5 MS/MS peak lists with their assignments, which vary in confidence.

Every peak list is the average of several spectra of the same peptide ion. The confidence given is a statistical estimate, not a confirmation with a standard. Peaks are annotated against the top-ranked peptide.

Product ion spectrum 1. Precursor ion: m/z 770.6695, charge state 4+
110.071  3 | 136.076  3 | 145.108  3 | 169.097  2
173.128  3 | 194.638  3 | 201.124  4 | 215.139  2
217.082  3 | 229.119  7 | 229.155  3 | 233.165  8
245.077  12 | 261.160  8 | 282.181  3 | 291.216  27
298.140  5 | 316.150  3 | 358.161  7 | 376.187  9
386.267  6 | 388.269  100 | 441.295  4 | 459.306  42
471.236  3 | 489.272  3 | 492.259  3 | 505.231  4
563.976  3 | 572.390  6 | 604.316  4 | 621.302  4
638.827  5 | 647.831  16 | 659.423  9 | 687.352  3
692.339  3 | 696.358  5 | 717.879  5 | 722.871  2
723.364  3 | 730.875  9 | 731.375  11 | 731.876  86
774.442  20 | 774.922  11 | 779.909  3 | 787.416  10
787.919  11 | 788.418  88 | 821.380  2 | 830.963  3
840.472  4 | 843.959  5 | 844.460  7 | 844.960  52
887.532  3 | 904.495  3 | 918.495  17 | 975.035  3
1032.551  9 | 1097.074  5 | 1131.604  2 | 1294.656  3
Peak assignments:
m/z 291.22: y1 +K(itraq4)
m/z 388.27: y2 +P
m/z 194.64: y2++
m/z 459.31: y3 +A
m/z 572.39: y4 +I
m/z 659.42: y5 +S
m/z 887.53: y7 +ID
m/z 1131.60: y9 +DE
m/z 492.26: b3 +(itraq4)-AFE
m/z 621.30: b4 +E
m/z 692.34: b5 +A
m/z 821.38: b6 +E
m/z 604.32: b8++ +K(itraq4)N
m/z 1294.66: b9 +S
m/z 647.83: b9++
m/z 696.36: b10++ +P
m/z 731.88: b11++ +A
m/z 788.42: b12++ +I
m/z 844.96: b13++ +I
m/z 918.50: b14++ +F
m/z 975.04: b15++ +I
m/z 1032.55: b16++ +D
m/z 1097.07: b17++ +E
m/z 441.30: y3-H2O
m/z 638.83: b9-H2O++
m/z 687.35: b10-H2O++
m/z 722.87: b11-H2O++
m/z 723.36: b11-NH3++
m/z 779.91: b12-NH3++
m/z 169.10: internal PA
m/z 173.13: internal SI-CO
m/z 201.12: internal SI
m/z 217.08: internal DE-CO
m/z 229.12: internal ID
m/z 233.17: internal IF-CO
m/z 245.08: internal DE
m/z 261.16: internal IF
m/z 282.18: internal PAI
m/z 298.14: internal IDS-H2O
m/z 316.15: internal IDS
m/z 358.16: internal IDE
m/z 376.19: internal FID
m/z 489.27: internal IFID
m/z 505.23: internal FIDE
m/z 145.11: cleaved tag
Best hit: (itraq4)-AFEEAEK(itraq4)NSPAIIFIDEIDSIAPK(itraq4)
Posterior probability: 0.99
Matched intensity: 83%

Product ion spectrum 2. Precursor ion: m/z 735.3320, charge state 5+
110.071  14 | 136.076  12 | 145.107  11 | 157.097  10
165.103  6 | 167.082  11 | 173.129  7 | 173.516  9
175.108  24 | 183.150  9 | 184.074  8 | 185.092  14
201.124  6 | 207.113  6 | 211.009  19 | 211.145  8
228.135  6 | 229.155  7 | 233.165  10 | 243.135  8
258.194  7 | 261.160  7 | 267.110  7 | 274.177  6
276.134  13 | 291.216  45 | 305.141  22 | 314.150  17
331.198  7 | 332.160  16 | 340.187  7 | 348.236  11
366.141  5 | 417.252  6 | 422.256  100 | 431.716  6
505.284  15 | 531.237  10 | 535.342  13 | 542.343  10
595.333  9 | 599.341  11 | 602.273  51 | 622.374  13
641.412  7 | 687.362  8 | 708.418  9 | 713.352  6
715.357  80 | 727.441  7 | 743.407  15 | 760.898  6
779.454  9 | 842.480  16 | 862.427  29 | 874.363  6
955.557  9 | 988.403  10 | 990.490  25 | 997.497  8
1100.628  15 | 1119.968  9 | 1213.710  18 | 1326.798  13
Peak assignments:
m/z 291.22: y1 +K(itraq4)
m/z 422.26: y2 +M
m/z 535.34: y3 +I
m/z 622.37: y4 +S
m/z 305.14: b1 +(itraq4)-C(cam)
m/z 531.24: b3 +PE
m/z 602.27: b4 +A
m/z 715.36: b5 +L
m/z 862.43: b6 +F
m/z 990.49: b7 +Q
m/z 687.36: a5
m/z 173.13: internal SI-CO
m/z 201.12: internal SI
m/z 233.17: internal LF-CO
m/z 261.16: internal LF
m/z 267.11: internal HE
m/z 276.13: internal FQ
m/z 314.15: internal SIM-H2O
m/z 332.16: internal SIM
m/z 110.07: immonium H
m/z 145.11: cleaved tag
Best hit: (itraq4)-C(cam)PEALFQPC(cam)FLGMES(ph)C(cam)GIHETTFNSIMK(itraq4)
Posterior probability: 0.45
Next best: (itraq4)-C(cam)PEALFQPC(cam)FLGMESC(cam)GIHET(ph)TFNSIMK(itraq4) (0.25); (itraq4)-C(cam)PEALFQPC(cam)FLGMESC(cam)GIHETT(ph)FNSIMK(itraq4) (0.15)

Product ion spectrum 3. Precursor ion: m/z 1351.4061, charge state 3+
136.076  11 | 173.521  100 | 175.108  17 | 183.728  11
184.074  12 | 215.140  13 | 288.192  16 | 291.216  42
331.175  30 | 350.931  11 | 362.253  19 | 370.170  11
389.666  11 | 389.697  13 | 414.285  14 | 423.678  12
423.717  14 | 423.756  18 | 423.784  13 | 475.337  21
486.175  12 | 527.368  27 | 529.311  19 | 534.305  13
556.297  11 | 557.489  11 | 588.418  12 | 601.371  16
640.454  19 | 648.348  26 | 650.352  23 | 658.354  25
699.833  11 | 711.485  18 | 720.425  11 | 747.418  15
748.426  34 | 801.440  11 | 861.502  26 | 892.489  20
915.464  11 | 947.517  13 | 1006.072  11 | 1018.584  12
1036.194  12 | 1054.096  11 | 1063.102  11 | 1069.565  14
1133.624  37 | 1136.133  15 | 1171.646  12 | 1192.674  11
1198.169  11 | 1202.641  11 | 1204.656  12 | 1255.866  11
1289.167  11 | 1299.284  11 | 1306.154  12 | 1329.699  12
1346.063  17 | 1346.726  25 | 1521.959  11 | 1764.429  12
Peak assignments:
m/z 291.22: y1 +K(itraq4)
m/z 362.25: y2 +A
m/z 475.34: y3 +L
m/z 588.42: y4 +L
m/z 331.18: b2 +(itraq4)-AD
m/z 529.31: b4 +VV
m/z 658.35: b5 +E
m/z 915.46: b7 +AW
Best hit: (itraq4)-ADVVEAWIADK(itraq4)ETSLK(itraq4)TNGNGADLGDFLTLLAK(itraq4)
Posterior probability: 0.90
Matched intensity: 16%

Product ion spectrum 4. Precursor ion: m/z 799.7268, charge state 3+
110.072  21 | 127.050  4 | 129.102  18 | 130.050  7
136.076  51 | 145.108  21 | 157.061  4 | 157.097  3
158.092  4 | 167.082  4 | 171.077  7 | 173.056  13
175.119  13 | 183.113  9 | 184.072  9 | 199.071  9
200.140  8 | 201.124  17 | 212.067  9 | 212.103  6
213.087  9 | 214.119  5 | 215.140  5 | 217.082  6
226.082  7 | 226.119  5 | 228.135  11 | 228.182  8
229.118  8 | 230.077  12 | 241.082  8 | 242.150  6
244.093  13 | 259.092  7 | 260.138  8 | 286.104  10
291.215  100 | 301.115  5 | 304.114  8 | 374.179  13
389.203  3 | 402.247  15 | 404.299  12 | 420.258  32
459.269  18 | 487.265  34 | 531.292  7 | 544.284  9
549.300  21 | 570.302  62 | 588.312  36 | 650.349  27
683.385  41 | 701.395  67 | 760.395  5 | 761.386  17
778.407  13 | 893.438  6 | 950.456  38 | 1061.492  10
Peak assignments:
m/z 291.22: y1 +K(itraq4)
m/z 420.26: y2 +E
m/z 549.30: y3 +E
m/z 650.35: y4 +T
m/z 778.41: y5 +Q
m/z 893.44: y6 +D
m/z 950.46: y7 +G
m/z 260.14: b1 +(itraq4)-D
m/z 374.18: b2 +N
m/z 487.27: b3 +L
m/z 588.31: b4 +T
m/z 701.40: b5 +L
m/z 402.25: y2-H2O
m/z 531.29: y3-H2O
m/z 760.40: y5-H2O
m/z 761.39: y5-NH3
m/z 1061.49: y8-NH3
m/z 570.30: b4-H2O
m/z 683.39: b5-H2O
m/z 459.27: a3
m/z 173.06: internal GD
m/z 200.14: internal NL-CO
m/z 201.12: internal DL-CO
m/z 215.14: internal LT
m/z 228.14: internal NL
m/z 229.12: internal DL
m/z 241.08: internal EE-H2O
m/z 242.15: internal LQ
m/z 244.09: internal DQ
m/z 259.09: internal EE
m/z 286.10: internal TSD-H2O
m/z 301.12: internal QGD
m/z 304.11: internal TSD
m/z 145.11: cleaved tag
Best hit: (itraq4)-DNLTLW(ox)TSDLQGDQTEEK(itraq4)
Posterior probability: 0.99
Matched intensity: 74%

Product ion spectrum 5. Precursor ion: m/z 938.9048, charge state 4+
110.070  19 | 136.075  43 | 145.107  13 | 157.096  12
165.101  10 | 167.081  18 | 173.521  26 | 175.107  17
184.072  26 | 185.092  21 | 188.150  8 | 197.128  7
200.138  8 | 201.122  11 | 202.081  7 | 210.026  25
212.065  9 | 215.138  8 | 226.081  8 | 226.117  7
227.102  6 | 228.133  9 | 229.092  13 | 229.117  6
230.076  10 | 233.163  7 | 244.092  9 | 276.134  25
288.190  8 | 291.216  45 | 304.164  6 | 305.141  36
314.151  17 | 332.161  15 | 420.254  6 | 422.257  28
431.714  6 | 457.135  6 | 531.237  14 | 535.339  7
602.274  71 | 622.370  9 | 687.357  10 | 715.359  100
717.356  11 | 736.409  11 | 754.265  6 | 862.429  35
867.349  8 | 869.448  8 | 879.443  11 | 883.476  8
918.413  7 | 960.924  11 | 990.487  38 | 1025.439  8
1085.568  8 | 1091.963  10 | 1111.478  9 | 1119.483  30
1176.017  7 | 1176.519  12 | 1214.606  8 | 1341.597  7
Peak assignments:
m/z 291.22: y1 +K(itraq4)
m/z 422.26: y2 +M
m/z 535.34: y3 +I
m/z 622.37: y4 +S
m/z 305.14: b1 +(itraq4)-C(cam)
m/z 531.24: b3 +PE
m/z 602.27: b4 +A
m/z 715.36: b5 +L
m/z 862.43: b6 +F
m/z 990.49: b7 +Q
m/z 687.36: a5
m/z 184.07: internal NS-H2O
m/z 201.12: internal SI
m/z 202.08: internal NS
m/z 226.12: internal QP
m/z 227.10: internal PE
m/z 276.13: internal FQ
m/z 314.15: internal SIM-H2O
m/z 332.16: internal SIM
m/z 110.07: immonium H
m/z 145.11: cleaved tag
Best hit: (itraq4)-C(cam)PEALFQPC(cam)FLGMESC(cam)GIHET(ph)T(ph)FNSIMK(itraq4)
Posterior probability: 0.35
Next best: (itraq4)-C(cam)PEALFQPC(cam)FLGMES(ph)C(cam)GIHET(ph)TFNSIMK(itraq4) (0.35); (itraq4)-C(cam)PEALFQPC(cam)FLGMES(ph)C(cam)GIHETT(ph)FNSIMK(itraq4) (0.20)

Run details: Origin (species): Plasmodium falciparum. The technique used to fragment the peptides was HCD.